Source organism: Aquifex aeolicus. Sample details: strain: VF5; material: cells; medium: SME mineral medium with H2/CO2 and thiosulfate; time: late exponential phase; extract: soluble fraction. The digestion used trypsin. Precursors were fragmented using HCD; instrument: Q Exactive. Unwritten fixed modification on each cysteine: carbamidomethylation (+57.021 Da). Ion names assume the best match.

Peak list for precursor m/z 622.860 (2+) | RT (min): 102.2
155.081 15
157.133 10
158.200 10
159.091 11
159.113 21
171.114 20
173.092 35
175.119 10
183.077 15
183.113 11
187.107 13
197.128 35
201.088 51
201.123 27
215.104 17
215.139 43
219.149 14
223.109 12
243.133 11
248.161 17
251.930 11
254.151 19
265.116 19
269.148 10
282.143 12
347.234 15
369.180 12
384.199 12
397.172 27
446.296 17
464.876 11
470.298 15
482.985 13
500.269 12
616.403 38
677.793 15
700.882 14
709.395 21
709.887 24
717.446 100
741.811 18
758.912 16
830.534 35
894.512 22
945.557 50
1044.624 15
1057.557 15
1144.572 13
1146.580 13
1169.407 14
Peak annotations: {"y2": 248.16, "y3": 347.23, "y4": 446.30, "y6": 616.40, "y7": 717.45, "y8": 830.53, "y9": 945.56, "y10": 1044.62, "b2": 201.09, "b2-H2O": 183.08, "b3-H2O": 282.14, "b4-H2O": 397.17, "a2": 173.09, "int(AV)": 171.11, "int(VT-H2O)": 183.11, "int(VD-CO)": 187.11, "int(IT-H2O)": 197.13, "int(VT)": 201.12, "int(VD)": 215.10, "int(IT)": 215.14}
Putative peptide: EAVDITGIVVTK, 99%
Modified residues: none
Matched intensity: 58%
Backbone bonds with an ion: 8 of 11
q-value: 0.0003
From protein: Signal recognition particle receptor FtsY (ftsY, O67066)
Protein positions: 403-414
Taxon: Aquifex aeolicus
Observed mass: 1243.705 Da